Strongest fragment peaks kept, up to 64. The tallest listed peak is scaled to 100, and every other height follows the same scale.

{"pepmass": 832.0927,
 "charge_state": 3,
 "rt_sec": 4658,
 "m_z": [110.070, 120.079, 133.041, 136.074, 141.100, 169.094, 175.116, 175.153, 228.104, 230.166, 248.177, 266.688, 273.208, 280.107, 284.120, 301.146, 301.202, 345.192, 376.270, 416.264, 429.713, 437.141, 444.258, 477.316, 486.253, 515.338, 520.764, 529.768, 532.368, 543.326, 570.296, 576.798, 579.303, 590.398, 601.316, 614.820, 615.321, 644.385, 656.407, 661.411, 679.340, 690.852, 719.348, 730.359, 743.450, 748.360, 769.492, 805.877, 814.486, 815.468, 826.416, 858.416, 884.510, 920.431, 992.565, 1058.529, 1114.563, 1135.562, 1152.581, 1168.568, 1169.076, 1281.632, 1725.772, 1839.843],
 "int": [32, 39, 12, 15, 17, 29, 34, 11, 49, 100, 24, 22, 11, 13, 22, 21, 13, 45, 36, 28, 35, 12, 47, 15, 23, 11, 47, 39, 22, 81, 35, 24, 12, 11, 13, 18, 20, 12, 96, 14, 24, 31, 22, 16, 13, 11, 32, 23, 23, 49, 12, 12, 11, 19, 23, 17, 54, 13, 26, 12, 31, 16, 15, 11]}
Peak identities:
intact tag: 230.166
b4: 656.407
b3: 543.326
b8: 1114.563
b2: 444.258
b1: 345.192
y1: 175.116
b5: 769.492
y9^2+: 690.852
a2: 416.264
y7: 1152.581
y7^2+: 576.798
y11^2+: 805.877
y6: 992.565
y2: 532.368
y2^2+: 266.688
y8: 1281.632
y12: 1725.772
y3: 661.411
y7-NH3: 1135.562
y4-NH3: 743.450
precursor-NH3^3+: 826.416
immonium C(cam): 133.041
y3-NH3: 644.385
y10^2+: 748.360
b6: 884.510
First choice: (tmt)-DVVLIDDDVEC(cam)TMVEK(tmt)R - firm, 99%
Mods: a TMT 6/10/11-plex tag on the N-terminus, carbamidomethylation on C11 and a TMT 6/10/11-plex tag on K16
Calculated mass: 2493.2861 Da
Cleavages seen: 14 of 16
Source protein: Protein kinase C delta type (Prkcd, P28867)
Protein positions: 381-397
Species: Mus musculus
Order not fixed by the main ion series: T12-V14

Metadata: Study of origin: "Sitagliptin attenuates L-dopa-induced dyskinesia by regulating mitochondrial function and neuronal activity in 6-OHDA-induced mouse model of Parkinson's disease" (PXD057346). Species: Mus musculus. Cleavage enzyme: trypsin. Instrument: Orbitrap Exploris 240, HCD.